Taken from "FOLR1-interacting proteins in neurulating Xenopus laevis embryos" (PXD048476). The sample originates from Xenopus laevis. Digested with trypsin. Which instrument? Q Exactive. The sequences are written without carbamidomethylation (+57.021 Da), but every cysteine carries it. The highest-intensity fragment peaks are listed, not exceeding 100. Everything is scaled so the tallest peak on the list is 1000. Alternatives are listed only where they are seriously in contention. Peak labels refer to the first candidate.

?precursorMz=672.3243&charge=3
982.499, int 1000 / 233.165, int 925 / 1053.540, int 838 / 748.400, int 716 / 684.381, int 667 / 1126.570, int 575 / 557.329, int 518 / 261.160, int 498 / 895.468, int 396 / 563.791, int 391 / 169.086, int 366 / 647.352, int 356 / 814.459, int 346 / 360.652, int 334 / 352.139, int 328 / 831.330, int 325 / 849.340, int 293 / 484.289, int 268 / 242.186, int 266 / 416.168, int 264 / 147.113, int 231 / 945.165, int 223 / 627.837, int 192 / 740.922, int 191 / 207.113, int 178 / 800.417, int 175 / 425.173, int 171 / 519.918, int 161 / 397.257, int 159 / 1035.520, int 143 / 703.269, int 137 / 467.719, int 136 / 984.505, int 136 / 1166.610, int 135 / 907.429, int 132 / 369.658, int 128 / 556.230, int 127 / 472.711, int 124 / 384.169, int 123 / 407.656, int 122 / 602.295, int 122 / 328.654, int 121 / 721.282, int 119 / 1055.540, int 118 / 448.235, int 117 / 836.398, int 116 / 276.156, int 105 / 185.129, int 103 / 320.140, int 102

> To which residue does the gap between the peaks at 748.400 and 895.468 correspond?
The residue matching the gap of 147.068 is phenylalanine (F), residue mass 147.068.

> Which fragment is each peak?
147.113 y1 +K
397.257 y3 +HI
484.289 y4 +S
647.352 y5 +Y
748.400 y6 +T
895.468 y7 +F
448.235 y7++
982.499 y8 +S
1053.540 y9 +A
1166.610 y10 +L
721.282 b6
849.340 b7 +Q
425.173 b7++
242.186 y2-H2O
1035.520 y9-H2O
556.230 b5-H2O
703.269 b6-H2O
352.139 b6-H2O++
831.330 b7-H2O
416.168 b7-H2O++
472.711 b8-H2O++
185.129 internal LA

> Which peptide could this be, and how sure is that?
ESKDNM(+15.99)QLASFTYSHIK
Assignment confidence: very strong, 99%